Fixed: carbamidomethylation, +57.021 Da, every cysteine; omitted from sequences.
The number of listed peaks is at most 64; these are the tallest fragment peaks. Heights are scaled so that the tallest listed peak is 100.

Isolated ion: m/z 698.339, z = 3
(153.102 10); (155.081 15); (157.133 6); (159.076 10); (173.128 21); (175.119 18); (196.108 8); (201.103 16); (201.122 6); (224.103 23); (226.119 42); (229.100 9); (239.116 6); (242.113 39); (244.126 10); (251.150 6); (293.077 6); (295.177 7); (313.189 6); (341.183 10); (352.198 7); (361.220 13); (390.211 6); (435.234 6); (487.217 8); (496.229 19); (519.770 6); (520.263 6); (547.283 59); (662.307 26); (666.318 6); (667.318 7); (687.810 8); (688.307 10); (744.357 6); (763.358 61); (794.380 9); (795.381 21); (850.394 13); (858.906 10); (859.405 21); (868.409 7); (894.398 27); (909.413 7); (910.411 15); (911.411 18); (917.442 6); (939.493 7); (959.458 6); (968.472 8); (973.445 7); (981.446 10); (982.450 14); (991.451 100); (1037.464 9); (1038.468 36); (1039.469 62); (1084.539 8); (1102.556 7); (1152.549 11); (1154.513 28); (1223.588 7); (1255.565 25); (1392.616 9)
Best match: GTTVQTLHTYPMTDGESVR
How sure: 99%
Modified residues: none
Explained intensity: 58%
Order not shown by the fragments: G1-T2, V4-L7, G15-E16
Matched peaks:
  159.076 b2
  173.128 internal-TV-CO
  175.119 y1
  201.103 internal-PM-CO
  201.122 internal-TV
  229.100 internal-PM
  239.116 internal-HT
  242.113 b3-H2O
  251.150 internal-LH
  341.183 b4-H2O
  352.198 internal-TLH
  361.220 y3
  496.229 y9²⁺
  547.283 y5
  662.307 y6
  687.810 y12-H2O²⁺
  688.307 y12-NH3²⁺
  744.357 y13-H2O²⁺
  763.358 y7
  858.906 y15-H2O²⁺
  894.398 y8
  910.411 b17²⁺
  917.442 y16²⁺
  939.493 b9
  959.458 y17-NH3²⁺
  973.445 y9-H2O
  991.451 y9
  1084.539 b10-H2O
  1102.556 b10
  1154.513 y10
  1255.565 y11
  1392.616 y12
Likely also present: ATALGADGAFESGAR/2 at m/z 697.34, with y4 390.211, y6 666.318, y8 794.380, y11 1037.464

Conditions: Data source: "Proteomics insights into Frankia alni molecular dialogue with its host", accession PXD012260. This sample is of Frankia alni ACN14a origin. Sample conditions: strain: ACN14a. enzyme=trypsin. Data acquired on Q Exactive.